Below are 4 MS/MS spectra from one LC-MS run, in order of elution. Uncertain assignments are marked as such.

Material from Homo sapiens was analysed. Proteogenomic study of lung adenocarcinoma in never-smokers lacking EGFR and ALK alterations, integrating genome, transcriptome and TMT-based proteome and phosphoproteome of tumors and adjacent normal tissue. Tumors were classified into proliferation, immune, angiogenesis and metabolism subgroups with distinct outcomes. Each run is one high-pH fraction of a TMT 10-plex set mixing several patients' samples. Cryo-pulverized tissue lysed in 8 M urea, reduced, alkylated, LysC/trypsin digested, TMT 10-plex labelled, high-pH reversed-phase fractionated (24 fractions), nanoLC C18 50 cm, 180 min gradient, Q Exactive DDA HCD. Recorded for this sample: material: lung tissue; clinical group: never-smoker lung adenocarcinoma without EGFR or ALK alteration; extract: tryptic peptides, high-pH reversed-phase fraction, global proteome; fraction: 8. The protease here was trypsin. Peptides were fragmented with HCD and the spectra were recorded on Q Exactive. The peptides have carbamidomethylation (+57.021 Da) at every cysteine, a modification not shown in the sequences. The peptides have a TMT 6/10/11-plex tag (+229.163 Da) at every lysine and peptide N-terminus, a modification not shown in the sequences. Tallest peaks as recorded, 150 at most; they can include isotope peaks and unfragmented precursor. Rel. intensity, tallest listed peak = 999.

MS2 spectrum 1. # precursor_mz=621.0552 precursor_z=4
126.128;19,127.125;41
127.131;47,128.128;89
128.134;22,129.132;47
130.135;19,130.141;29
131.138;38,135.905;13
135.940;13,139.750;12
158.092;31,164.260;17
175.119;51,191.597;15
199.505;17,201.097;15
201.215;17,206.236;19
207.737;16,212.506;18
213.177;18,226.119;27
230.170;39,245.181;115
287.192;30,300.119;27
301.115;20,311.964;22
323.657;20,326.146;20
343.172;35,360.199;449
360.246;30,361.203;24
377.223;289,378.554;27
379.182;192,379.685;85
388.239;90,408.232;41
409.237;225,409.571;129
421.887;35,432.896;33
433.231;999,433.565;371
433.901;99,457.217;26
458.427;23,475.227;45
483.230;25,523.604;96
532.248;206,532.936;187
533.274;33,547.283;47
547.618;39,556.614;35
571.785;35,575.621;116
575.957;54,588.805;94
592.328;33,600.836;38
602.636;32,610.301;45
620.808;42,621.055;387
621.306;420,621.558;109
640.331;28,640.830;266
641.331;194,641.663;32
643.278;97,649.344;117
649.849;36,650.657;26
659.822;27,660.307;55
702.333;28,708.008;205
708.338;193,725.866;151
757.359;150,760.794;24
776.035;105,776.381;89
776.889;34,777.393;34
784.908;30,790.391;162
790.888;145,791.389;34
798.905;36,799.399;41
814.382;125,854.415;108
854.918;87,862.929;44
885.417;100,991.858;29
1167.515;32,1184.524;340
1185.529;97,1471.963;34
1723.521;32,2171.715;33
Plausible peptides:
1. GTP[Oxidation]GTRGPRGDP[Oxidation]GEAGPQGDQGR (70%)
Fragment assignments: 126.13 (reporter ion), 127.13 (reporter ion), 127.13 (reporter ion), 128.13 (reporter ion), 128.13 (reporter ion), 129.13 (reporter ion), 130.14 (reporter ion), 130.14 (reporter ion), 131.14 (reporter ion), 158.09 (y1-NH3), 175.12 (y1), 226.12 (int(PQ)), 230.17 (cleaved tag), 287.19 (b1), 300.12 (int(P[Oxidation]GE)), 301.12 (int(QGD)), 343.17 (y3-NH3), 360.20 (y3), 360.25 (a2), 361.20 (y3 iso1), 379.18 (y7(2+)), 379.69 (y7(2+) iso1), 388.24 (b2), 408.23 (b6(2+)), 433.23 (b11(3+)), 433.57 (b11(3+) iso1), 433.90 (b11(3+) iso2), 457.22 (y4-H2O), 475.23 (y4), 532.25 (y5), 532.94 (b14(3+)), 533.27 (b14(3+) iso1), 556.61 (b15(3+)), 575.62 (b16(3+)), 575.96 (b16(3+) iso1), 621.06 (p(4+)), 621.31 (p(4+) iso1), 621.56 (p(4+) iso2), 640.83 (b11-NH3(2+)), 641.33 (b11-NH3(2+) iso1), 643.28 (y6-NH3), 649.34 (b11(2+)), 649.85 (b11(2+) iso1), 650.66 (b18(3+)), 660.31 (y6), 708.01 (b20(3+)), 708.34 (b20(3+) iso1), 725.87 (b13-NH3(2+)), 757.36 (y7), 790.39 (b14-NH3(2+)), 790.89 (b14-NH3(2+) iso1), 791.39 (b14-NH3(2+) iso2), 798.91 (b14(2+)), 814.38 (y8), 854.42 (b16-NH3(2+)), 854.92 (b16-NH3(2+) iso1), 862.93 (b16(2+)), 885.42 (y9), 1184.52 (y12), 1185.53 (y12 iso1)

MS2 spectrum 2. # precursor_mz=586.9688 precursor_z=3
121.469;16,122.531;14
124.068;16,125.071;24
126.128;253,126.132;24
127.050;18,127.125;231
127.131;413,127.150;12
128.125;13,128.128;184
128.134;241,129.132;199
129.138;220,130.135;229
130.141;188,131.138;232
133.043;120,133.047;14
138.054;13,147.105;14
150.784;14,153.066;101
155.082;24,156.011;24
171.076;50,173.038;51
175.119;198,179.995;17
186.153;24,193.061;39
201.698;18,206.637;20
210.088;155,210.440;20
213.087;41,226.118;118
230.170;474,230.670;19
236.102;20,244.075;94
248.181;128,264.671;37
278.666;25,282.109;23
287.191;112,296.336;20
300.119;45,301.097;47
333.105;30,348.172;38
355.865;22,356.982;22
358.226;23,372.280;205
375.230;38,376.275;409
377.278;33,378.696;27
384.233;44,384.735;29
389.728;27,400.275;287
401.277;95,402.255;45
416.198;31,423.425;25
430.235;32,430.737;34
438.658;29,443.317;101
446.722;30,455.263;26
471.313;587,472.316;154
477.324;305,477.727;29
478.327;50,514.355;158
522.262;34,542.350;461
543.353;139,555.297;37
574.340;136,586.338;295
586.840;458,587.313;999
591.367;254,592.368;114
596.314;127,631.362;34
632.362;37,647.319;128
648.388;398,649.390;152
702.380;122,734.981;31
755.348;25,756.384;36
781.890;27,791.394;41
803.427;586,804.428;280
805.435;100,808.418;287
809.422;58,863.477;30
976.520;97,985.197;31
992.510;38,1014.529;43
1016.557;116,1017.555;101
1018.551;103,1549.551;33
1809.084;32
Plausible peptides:
1. GIAACM[Oxidation]TCGNTK selected as M+1 (90%)
Fragment assignments: 126.13 (reporter ion), 126.13 (reporter ion), 127.13 (reporter ion), 127.13 (reporter ion), 128.13 (reporter ion), 128.13 (reporter ion), 128.13 (reporter ion), 129.13 (reporter ion), 129.14 (reporter ion), 130.14 (reporter ion), 130.14 (reporter ion), 131.14 (reporter ion), 133.04 (imm C(cam)), 230.17 (cleaved tag), 287.19 (b1), 372.28 (a2), 376.28 (y1), 377.28 (y1 iso1), 400.28 (b2), 401.28 (b2 iso1), 416.20 (int(IAAC)), 443.32 (a3), 446.72 (y6-NH3(2+)), 471.31 (b3), 472.32 (b3 iso1), 477.32 (y2), 478.33 (y2 iso1), 514.36 (a4), 542.35 (b4), 543.35 (b4 iso1), 574.34 (y3-NH3), 591.37 (y3), 592.37 (y3 iso1), 631.36 (y4-NH3), 632.36 (y4-NH3 iso1), 648.39 (y4), 649.39 (y4 iso1), 702.38 (b5), 791.39 (y5-NH3), 808.42 (y5), 809.42 (y5 iso1)

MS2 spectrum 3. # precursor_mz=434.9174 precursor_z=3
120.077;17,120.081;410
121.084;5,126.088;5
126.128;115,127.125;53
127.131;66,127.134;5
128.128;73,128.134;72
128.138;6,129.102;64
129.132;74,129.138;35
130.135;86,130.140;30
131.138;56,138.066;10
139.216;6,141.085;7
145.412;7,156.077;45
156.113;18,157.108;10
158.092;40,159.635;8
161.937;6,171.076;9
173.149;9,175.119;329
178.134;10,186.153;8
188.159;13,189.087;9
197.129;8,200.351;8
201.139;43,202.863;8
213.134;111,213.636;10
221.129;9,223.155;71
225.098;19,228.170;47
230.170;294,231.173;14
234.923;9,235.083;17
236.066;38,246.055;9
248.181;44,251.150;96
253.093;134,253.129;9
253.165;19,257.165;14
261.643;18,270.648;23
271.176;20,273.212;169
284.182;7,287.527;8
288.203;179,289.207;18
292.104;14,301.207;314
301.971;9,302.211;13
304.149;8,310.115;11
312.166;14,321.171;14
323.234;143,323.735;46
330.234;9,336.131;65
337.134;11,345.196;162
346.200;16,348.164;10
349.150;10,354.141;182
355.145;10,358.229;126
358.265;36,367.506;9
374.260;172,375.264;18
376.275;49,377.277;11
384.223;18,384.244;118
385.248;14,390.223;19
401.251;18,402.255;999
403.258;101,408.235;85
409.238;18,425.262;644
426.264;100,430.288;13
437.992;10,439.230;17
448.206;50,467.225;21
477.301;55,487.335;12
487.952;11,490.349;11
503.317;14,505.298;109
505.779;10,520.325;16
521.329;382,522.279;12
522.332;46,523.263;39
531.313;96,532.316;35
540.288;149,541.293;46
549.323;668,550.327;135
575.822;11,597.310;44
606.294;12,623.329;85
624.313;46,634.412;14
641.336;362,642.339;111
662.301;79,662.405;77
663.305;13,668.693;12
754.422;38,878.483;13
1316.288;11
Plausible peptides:
1. ATFITDHIR (99%)
Fragment assignments: 120.08 (imm F), 121.08 (imm F iso1), 126.13 (reporter ion), 127.13 (reporter ion), 127.13 (reporter ion), 127.13 (reporter ion), 128.13 (reporter ion), 128.13 (reporter ion), 128.14 (reporter ion), 129.13 (reporter ion), 129.14 (reporter ion), 130.14 (reporter ion), 130.14 (reporter ion), 131.14 (reporter ion), 157.11 (y1-H2O), 158.09 (y1-NH3), 175.12 (y1), 213.13 (y3(2+)), 213.64 (y3(2+) iso1), 223.16 (int(HI-CO)), 225.10 (int(DH-CO)), 230.17 (cleaved tag), 231.17 (cleaved tag iso1), 251.15 (int(HI)), 253.09 (int(DH)), 261.64 (y4-H2O(2+)), 270.65 (y4(2+)), 271.18 (y2-NH3), 273.21 (a1), 288.20 (y2), 289.21 (y2 iso1), 301.21 (b1), 302.21 (b1 iso1), 312.17 (y5-H2O(2+)), 321.17 (y5(2+)), 336.13 (int(TDH-H2O)), 337.13 (int(TDH-H2O) iso1), 354.14 (int(TDH)), 355.15 (int(TDH) iso1), 374.26 (a2), 375.26 (a2 iso1), 384.24 (b2-H2O), 385.25 (b2-H2O iso1), 402.26 (b2), 403.26 (b2 iso1), 408.24 (y3-NH3), 409.24 (y3-NH3 iso1), 425.26 (y3), 426.26 (y3 iso1), 467.23 (int(ITDH)), 521.33 (a3), 522.28 (y4-H2O), 522.33 (a3 iso1), 523.26 (y4-NH3), 531.31 (b3-H2O), 532.32 (b3-H2O iso1), 540.29 (y4), 541.29 (y4 iso1), 549.32 (b3), 550.33 (b3 iso1), 623.33 (y5-H2O), 624.31 (y5-NH3), 634.41 (a4), 641.34 (y5), 642.34 (y5 iso1), 662.41 (b4), 754.42 (y6), 878.48 (b6)

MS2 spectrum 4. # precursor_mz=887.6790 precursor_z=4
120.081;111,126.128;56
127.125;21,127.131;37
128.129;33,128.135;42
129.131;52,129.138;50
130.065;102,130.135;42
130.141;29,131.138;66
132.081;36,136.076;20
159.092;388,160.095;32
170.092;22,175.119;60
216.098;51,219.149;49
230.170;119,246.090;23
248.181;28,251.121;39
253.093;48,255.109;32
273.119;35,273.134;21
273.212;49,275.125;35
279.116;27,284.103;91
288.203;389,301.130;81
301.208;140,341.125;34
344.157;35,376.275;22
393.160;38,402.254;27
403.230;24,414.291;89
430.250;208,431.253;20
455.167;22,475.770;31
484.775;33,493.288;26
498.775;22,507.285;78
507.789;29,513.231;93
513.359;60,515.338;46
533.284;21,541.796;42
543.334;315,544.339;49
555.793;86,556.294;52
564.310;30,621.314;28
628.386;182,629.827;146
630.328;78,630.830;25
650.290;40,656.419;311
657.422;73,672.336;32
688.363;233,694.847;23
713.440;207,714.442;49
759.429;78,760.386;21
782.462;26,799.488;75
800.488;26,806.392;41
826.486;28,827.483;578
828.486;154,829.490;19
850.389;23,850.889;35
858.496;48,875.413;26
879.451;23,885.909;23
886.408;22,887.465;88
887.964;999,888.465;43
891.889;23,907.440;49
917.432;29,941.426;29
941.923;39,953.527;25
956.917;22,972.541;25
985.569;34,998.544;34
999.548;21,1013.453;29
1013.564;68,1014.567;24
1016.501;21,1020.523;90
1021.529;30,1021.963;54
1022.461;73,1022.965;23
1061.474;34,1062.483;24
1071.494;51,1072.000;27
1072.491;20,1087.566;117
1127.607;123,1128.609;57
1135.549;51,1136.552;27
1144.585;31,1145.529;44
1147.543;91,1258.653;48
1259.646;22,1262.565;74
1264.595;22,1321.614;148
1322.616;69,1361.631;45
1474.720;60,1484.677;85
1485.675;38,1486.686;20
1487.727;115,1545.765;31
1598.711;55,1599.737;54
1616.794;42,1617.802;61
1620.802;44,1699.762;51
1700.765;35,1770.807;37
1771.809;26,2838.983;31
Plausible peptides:
1. AEILGNWNMFVGSQATNYGEDLTRHHDEL selected as M+1 (99%)
Fragment assignments: 120.08 (imm F), 126.13 (reporter ion), 127.13 (reporter ion), 127.13 (reporter ion), 128.13 (reporter ion), 128.14 (reporter ion), 129.13 (reporter ion), 129.14 (reporter ion), 130.14 (reporter ion), 130.14 (reporter ion), 131.14 (reporter ion), 136.08 (imm Y), 159.09 (imm W), 160.10 (imm W iso1), 216.10 (int(SQ)), 230.17 (cleaved tag), 246.09 (int(NM)), 251.12 (int(MF-CO)), 253.09 (int(HD)), 255.11 (int(GSQ-H2O)), 273.12 (int(GSQ)), 273.13 (int(NW-CO)), 273.21 (a1), 275.13 (int(HH)), 279.12 (int(MF)), 301.13 (int(NW)), 301.21 (b1), 344.16 (int(GSQA)), 393.16 (int(NMF)), 402.25 (a2), 430.25 (b2), 431.25 (b2 iso1), 513.23 (y4), 515.34 (a3), 543.33 (b3), 544.34 (b3 iso1), 650.29 (y5), 656.42 (b4), 657.42 (b4 iso1), 713.44 (b5), 714.44 (b5 iso1), 799.49 (a6), 800.49 (a6 iso1), 806.39 (y6), 827.48 (b6), 828.49 (b6 iso1), 829.49 (b6 iso2), 850.39 (y14(2+)), 850.89 (y14(2+) iso1), 885.91 (y15(2+)), 886.41 (y15(2+) iso1), 907.44 (y7), 941.43 (y16-NH3(2+)), 941.92 (y16-NH3(2+) iso1), 985.57 (a7), 1013.45 (y18-NH3(2+)), 1013.56 (b7), 1014.57 (b7 iso1), 1020.52 (y8), 1021.53 (y8 iso1), 1021.96 (y18(2+)), 1022.46 (y18(2+) iso1), 1022.97 (y18(2+) iso2), 1071.49 (y19(2+)), 1072.00 (y19(2+) iso1), 1127.61 (b8), 1128.61 (b8 iso1), 1135.55 (y9), 1136.55 (y9 iso1), 1258.65 (b9), 1264.60 (y10), 1321.61 (y11), 1322.62 (y11 iso1), 1484.68 (y12), 1485.68 (y12 iso1), 1486.69 (y12 iso2), 1598.71 (y13), 1699.76 (y14), 1700.77 (y14 iso1), 1770.81 (y15), 1771.81 (y15 iso1)